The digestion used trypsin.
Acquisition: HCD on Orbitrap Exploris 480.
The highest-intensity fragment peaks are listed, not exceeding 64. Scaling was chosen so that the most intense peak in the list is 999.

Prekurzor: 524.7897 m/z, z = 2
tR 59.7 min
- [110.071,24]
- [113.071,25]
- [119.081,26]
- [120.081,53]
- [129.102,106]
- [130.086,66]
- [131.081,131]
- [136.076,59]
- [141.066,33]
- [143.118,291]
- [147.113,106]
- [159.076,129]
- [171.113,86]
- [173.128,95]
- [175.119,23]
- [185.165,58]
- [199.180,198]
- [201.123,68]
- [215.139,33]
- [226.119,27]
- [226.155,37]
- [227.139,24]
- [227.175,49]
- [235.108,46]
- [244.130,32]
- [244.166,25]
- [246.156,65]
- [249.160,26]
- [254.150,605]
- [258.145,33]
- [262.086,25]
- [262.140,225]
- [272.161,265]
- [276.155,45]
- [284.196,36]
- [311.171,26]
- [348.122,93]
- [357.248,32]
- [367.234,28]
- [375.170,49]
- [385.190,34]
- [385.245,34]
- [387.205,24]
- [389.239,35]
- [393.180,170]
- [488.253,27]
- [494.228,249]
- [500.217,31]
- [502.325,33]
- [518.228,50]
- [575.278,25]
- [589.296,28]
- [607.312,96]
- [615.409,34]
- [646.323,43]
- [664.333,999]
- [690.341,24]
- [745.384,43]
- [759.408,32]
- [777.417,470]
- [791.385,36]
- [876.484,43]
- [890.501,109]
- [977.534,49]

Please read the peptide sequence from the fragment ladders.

The precursor has m/z 524.7897 and charge 2+, which gives a neutral mass of 1047.565 Da.

y series, C-terminal residue first, counted from water plus a proton (19.018):
y1 147.113: +128.095 = K
y2 262.140: +115.027 = D
y3 393.180: +131.040 = M
y4 494.228: +101.048 = T
y5 607.312: +113.084 = L/I
y6 664.333: +57.021 = G
y7 777.417: +113.084 = L/I
y8 890.501: +113.084 = L/I
y9 977.534: +87.033 = S
Final y -> MH+: 71.04 = A

b fragments, read from the N-terminus, starting with one proton (1.007):
b2 159.076: +158.069 = a gap (could be A + S, or G + T, in either order)
b3 272.161: +113.085 = L/I
b4 385.245: +113.084 = L/I

The sequence assigned to this spectrum is ASLIGLTMDK, and its computed mass is 1047.563 Da. Note that the steps do not separate L from I.

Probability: 0.99
Labelled peaks: y6+ = 664.333 | b3-H2O+ = 254.150 | y7+ = 777.417 | internal-IG-CO = 143.118 | b3+ = 272.161 | y4+ = 494.228 | y2+ = 262.140 | internal-LI-CO = 199.180 | y3+ = 393.180 | a2+ = 131.081 | b2+ = 159.076 | y8+ = 890.501 | y1+ = 147.113 | y1-H2O+ = 129.102 | y5+ = 607.312 | internal-SL-CO = 173.128 | internal-TMD = 348.122 | internal-IG = 171.113 | internal-SL = 201.123 | y1-NH3+ = 130.086 | y3-H2O+ = 375.170 | y9+ = 977.534 | internal-LI = 227.175 | y6-H2O+ = 646.323 | internal-LIG = 284.196 | b4+ = 385.245 | internal-LT = 215.139 | b2-H2O+ = 141.066 | a4+ = 357.248 | y7-H2O+ = 759.408 | y2-H2O+ = 244.130 | y5-H2O+ = 589.296 | b4-H2O+ = 367.234 | a3+ = 244.166